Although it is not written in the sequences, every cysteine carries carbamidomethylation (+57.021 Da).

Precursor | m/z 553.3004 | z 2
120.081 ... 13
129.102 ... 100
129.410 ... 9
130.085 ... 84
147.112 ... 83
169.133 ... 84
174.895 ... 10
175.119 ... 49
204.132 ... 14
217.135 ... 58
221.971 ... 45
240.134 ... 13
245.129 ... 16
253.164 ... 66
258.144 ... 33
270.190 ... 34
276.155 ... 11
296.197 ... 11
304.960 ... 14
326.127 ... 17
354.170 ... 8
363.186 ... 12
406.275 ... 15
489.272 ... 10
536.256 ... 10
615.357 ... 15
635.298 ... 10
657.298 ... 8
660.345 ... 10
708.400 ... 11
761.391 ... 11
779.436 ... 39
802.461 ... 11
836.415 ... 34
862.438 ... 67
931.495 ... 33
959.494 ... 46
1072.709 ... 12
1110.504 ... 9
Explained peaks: y1-H2O at 129.102, y1-NH3 at 130.085, y1 at 147.112, b2-NH3 at 253.164, b8 at 959.494, y7 at 836.415, b2 at 270.190, y2-H2O at 258.144, a8 at 931.495, b5 at 615.357, Imm-F at 120.081, y3 at 363.186, y2 at 276.155
Ranked matches:
  IRPFTQSEK [high]
Molecular formula: C49H80N14O15; Intensity explained: 50%; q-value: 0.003; From protein: Kinesin-like protein KIF20B (Kif20b, Q80WE4); Position in protein: 65-73; Organism: Mus musculus; Measured neutral mass: 1104.586 Da; Order not fixed by the main ion series: I1-R2, P3-T5

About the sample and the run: Material from Mus musculus was analysed. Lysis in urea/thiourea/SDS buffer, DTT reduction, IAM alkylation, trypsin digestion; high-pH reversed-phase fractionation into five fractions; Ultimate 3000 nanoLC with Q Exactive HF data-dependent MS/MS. Conditions of this sample: material: male germ cells; fraction: fraction 4. The protease here was trypsin. How were the spectra acquired? On Q Exactive HF, using HCD.